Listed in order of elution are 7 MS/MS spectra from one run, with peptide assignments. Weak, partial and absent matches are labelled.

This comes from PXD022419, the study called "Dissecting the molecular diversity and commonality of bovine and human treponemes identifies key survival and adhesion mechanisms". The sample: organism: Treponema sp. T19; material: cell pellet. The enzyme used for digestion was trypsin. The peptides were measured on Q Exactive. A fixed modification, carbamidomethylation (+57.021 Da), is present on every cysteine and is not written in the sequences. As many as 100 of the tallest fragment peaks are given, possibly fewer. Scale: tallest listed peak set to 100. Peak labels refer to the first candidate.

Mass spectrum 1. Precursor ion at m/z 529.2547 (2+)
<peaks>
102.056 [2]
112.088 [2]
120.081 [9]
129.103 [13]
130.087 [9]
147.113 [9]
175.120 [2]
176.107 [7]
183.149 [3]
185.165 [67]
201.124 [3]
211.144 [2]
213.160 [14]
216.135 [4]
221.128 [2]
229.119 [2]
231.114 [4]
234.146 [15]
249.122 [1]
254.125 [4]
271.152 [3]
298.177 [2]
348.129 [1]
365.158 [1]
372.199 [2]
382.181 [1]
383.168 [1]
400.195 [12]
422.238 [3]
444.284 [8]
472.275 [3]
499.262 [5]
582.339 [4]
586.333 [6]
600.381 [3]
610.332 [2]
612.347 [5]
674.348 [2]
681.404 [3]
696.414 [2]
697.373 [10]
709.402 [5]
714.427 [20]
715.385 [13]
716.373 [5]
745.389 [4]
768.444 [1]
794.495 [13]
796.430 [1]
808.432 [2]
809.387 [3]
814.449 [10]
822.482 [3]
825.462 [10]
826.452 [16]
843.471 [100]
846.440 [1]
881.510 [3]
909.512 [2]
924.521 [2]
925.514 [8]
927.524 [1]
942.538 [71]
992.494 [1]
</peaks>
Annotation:
147.113 → y1 +K
809.387 → y8
249.122 → b2 +FT
129.103 → y1-H2O
130.087 → y1-NH3
201.124 → y2-NH3
674.348 → y7-CH4SO
745.389 → y8-CH4SO
231.114 → b2-H2O
221.128 → a2
120.081 → F immonium
Ranked matches:
* FTASQM(ox)TGAK: tentative, 60%
* something unlisted: tentative, 40%
Apparently also in the isolation window: IVENRPISK/2 at m/z 528.32, with b2 213.160, y2 234.146, y4 444.284, y5 600.381, b5 612.347, b6 709.402, y6 714.427, b7 822.482, y7 843.471, b8 909.512, y8 942.538

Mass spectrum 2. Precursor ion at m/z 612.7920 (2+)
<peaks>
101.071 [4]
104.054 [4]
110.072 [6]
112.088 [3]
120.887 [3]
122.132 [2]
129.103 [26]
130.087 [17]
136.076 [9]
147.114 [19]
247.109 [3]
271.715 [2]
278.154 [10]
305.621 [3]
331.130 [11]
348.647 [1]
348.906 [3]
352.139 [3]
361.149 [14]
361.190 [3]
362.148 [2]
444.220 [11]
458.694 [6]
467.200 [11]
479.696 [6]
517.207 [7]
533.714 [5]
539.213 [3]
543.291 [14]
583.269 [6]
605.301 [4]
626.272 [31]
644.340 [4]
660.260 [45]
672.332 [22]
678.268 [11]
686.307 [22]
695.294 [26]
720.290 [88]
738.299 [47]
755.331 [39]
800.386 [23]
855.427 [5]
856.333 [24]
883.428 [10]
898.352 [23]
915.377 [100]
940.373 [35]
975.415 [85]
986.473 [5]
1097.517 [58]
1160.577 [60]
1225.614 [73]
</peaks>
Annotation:
147.114 → y1 +K
278.154 → y2 +M
444.220 → b4
543.291 → b5 +V
672.332 → b6 +E
800.386 → b7 +Q
129.103 → y1-H2O
130.087 → y1-NH3
361.190 → y3-CH4SO
883.428 → b8-CH4SO
644.340 → a6
101.071 → Q immonium
104.054 → M immonium
112.088 → R-NH3 immonium
Ranked matches:
* RGTEVEQM(ox)MK: good, 90%
Mods: oxidation on M8
Precursor mass error: +4.6 ppm
Cleavages seen: 6 of 9
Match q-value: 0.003

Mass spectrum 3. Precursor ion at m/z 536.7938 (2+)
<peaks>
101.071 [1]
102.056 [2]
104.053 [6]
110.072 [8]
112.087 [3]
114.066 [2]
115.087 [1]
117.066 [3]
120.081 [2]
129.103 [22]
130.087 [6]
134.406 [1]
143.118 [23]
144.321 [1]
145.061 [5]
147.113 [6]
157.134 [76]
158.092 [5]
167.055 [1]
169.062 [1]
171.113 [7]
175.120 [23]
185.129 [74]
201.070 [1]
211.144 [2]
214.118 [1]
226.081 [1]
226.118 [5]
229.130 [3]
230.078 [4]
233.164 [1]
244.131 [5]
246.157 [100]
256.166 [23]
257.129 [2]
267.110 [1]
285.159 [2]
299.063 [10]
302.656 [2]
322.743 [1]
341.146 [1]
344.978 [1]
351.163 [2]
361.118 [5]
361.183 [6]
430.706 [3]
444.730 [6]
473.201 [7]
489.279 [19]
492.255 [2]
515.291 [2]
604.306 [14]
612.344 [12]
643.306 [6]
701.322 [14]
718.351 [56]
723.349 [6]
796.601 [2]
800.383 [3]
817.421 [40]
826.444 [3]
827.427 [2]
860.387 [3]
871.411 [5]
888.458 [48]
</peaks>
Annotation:
175.120 → y1 +R
246.157 → y2 +A
361.183 → y3 +D
489.279 → y4 +K
604.306 → y5 +D
302.656 → y5^2+
718.351 → y6 +N
817.421 → y7 +V
888.458 → y8 +A
444.730 → y8^2+
185.129 → b2 +AL
256.166 → b3 +A
827.427 → b8
158.092 → y1-NH3
229.130 → y2-NH3
701.322 → y6-NH3
351.163 → y6-NH3^2+
800.383 → y7-NH3
157.134 → a2
143.118 → internal-AV-CO
171.113 → internal-AV
214.118 → internal-VN
230.078 → internal-ND
244.131 → internal-DK
285.159 → internal-AVN
473.201 → internal-NDKD
112.087 → R-NH3 immonium
Ranked matches:
* ALAVNDKDAR: firm, 99%
Mods: none
Precursor mass error: +5.4 ppm
Cleavages seen: 8 of 9
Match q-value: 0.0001
Source protein: Uncharacterized protein (HMPREF9195_01049, A0AA87TF90)

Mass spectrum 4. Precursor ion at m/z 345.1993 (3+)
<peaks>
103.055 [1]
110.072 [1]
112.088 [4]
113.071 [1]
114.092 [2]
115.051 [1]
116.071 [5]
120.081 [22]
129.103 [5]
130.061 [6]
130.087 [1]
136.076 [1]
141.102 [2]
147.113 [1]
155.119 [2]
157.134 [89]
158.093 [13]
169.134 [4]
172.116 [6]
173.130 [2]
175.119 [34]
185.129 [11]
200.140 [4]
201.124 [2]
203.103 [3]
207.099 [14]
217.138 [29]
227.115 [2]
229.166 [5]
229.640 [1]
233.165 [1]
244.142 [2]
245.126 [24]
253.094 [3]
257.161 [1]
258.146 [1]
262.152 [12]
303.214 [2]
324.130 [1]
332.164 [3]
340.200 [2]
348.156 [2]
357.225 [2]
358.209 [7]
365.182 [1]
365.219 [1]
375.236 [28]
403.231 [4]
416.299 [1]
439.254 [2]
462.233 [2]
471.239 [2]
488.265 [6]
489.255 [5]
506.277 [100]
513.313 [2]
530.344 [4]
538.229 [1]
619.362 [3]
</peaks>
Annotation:
175.119 → y1 +R
303.214 → y2 +K
416.299 → y3 +L
530.344 → y4 +N
158.093 → y1-NH3
200.140 → y3-NH3^2+
513.313 → y4-NH3
257.161 → y4-NH3^2+
233.165 → a2
112.088 → R-NH3 immonium
120.081 → F immonium
Ranked matches:
* LFGGENLKR: good, 95%
Mods: none
Precursor mass error: +4.3 ppm
Cleavages seen: 4 of 8
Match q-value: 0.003
Source protein: Protein translocase subunit SecA (secA, A0AA87NRB2)

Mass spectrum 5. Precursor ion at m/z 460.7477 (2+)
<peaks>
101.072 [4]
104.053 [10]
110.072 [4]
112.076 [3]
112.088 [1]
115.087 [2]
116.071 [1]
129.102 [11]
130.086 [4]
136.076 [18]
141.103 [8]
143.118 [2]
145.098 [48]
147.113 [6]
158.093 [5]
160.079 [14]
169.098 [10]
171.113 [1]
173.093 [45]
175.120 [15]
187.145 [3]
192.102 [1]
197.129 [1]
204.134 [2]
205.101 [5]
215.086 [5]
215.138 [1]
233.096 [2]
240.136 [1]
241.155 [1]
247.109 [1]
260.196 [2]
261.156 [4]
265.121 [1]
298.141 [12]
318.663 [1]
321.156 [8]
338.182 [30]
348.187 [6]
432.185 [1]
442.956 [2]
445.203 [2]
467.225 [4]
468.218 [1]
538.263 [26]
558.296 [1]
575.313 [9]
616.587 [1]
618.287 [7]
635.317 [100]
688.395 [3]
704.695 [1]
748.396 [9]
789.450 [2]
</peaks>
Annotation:
175.120 → y1 +R
338.182 → y2 +Y
467.225 → y3 +E
538.263 → y4 +A
635.317 → y5 +P
748.396 → y6 +L
173.093 → b2 +TA
158.093 → y1-NH3
321.156 → y2-NH3
618.287 → y5-NH3
145.098 → a2
141.103 → internal-PA-CO
169.098 → internal-PA
298.141 → internal-PAE
112.088 → R-NH3 immonium
136.076 → Y immonium
Ranked matches:
* TALPAEYR: firm, 99%
Mods: none
Precursor mass error: +4.9 ppm
Cleavages seen: 6 of 7
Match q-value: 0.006
Source protein: DUF4468 domain-containing protein (HMPREF9195_01482, A0AA87TES8)

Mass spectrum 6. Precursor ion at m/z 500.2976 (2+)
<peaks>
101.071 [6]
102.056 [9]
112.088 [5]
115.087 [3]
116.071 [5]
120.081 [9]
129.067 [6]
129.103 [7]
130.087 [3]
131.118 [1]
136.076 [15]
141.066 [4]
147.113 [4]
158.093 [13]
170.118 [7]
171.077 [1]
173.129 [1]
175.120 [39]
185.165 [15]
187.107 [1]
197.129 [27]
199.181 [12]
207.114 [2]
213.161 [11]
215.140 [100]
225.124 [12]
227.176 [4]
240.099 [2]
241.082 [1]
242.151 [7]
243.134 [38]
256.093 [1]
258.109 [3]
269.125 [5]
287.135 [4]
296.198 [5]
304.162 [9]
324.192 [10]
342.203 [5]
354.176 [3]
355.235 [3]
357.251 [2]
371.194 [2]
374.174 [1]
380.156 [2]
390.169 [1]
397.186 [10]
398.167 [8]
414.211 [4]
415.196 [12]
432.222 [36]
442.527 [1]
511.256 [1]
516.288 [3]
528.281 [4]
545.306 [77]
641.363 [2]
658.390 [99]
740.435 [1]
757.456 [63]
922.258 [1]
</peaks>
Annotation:
175.120 → y1 +R
304.162 → y2 +E
432.222 → y3 +Q
545.306 → y4 +I
658.390 → y5 +L
757.456 → y6 +V
243.134 → b2 +EL
342.203 → b3 +V
158.093 → y1-NH3
287.135 → y2-NH3
414.211 → y3-H2O
415.196 → y3-NH3
528.281 → y4-NH3
641.363 → y5-NH3
740.435 → y6-NH3
225.124 → b2-H2O
324.192 → b3-H2O
102.056 → a1
215.140 → a2
185.165 → internal-LV-CO
199.181 → internal-LI-CO
213.161 → internal-LV
227.176 → internal-LI
240.099 → internal-QE-H2O
242.151 → internal-IQ
258.109 → internal-QE
355.235 → internal-LIQ
371.194 → internal-IQE
101.071 → Q immonium
112.088 → R-NH3 immonium
Ranked matches:
* ELVLIQER: firm, 99%
Mods: none
Precursor mass error: +4.6 ppm
Cleavages seen: 6 of 7
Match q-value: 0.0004
Source protein: Trigger factor (tig, A0AA87TGH7)

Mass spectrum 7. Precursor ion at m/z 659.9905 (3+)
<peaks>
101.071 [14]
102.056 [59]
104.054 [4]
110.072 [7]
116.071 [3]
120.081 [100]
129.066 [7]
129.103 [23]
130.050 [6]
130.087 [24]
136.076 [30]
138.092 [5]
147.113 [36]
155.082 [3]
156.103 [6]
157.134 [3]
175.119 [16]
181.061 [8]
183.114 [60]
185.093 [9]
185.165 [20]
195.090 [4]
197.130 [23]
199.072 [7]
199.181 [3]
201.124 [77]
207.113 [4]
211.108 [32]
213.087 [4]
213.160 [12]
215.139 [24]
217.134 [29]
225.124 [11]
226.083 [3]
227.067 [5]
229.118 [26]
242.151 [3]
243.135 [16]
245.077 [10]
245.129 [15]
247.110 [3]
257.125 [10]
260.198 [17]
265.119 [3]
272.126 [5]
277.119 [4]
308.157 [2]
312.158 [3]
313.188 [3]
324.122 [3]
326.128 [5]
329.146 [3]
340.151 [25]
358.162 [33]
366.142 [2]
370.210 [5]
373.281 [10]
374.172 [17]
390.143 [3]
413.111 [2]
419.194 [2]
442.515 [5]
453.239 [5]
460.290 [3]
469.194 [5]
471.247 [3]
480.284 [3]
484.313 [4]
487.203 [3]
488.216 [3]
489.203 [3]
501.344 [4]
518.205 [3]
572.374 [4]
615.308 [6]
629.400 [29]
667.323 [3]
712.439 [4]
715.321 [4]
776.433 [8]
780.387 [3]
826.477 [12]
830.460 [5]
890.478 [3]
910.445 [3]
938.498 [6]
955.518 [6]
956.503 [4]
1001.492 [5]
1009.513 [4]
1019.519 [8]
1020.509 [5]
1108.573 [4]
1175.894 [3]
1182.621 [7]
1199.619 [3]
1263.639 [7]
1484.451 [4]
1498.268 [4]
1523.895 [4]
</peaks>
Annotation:
147.113 → y1 +K
260.198 → y2 +L
373.281 → y3 +L
501.344 → y4 +Q
572.374 → y5 +A
629.400 → y6 +G
776.433 → y7 +M(ox)
890.478 → y8 +N
1019.519 → y9 +E
1263.639 → y11 +PF
229.118 → b2 +EV
358.162 → b3 +E
471.247 → b4 +L
715.321 → b6 +ED
129.103 → y1-H2O
130.087 → y1-NH3
484.313 → y4-NH3
712.439 → y7-CH4SO
826.477 → y8-CH4SO
955.518 → y9-CH4SO
211.108 → b2-H2O
340.151 → b3-H2O
453.239 → b4-H2O
102.056 → a1
201.124 → a2
129.066 → internal-GA
185.093 → internal-DP-CO
213.087 → internal-DP
215.139 → internal-EL-CO
217.134 → internal-PF-CO
225.124 → internal-EL-H2O
227.067 → internal-ED-H2O
242.151 → internal-QL
243.135 → internal-EL
245.077 → internal-ED
245.129 → internal-PF
257.125 → internal-GAQ
277.119 → internal-FE
313.188 → internal-AQL
370.210 → internal-GAQL
374.172 → internal-PFE
390.143 → internal-NM(ox)GA
487.203 → internal-ELED
488.216 → internal-PFEN
101.071 → Q immonium
104.054 → M immonium
120.081 → F immonium
Ranked matches:
* EVELEDPFENM(ox)GAQLLK: firm, 99%
Mods: oxidation on M11
Precursor mass error: +4.8 ppm
Cleavages seen: 13 of 16
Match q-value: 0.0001
Source protein: Chaperonin GroEL (groEL, A0AA87TFM2)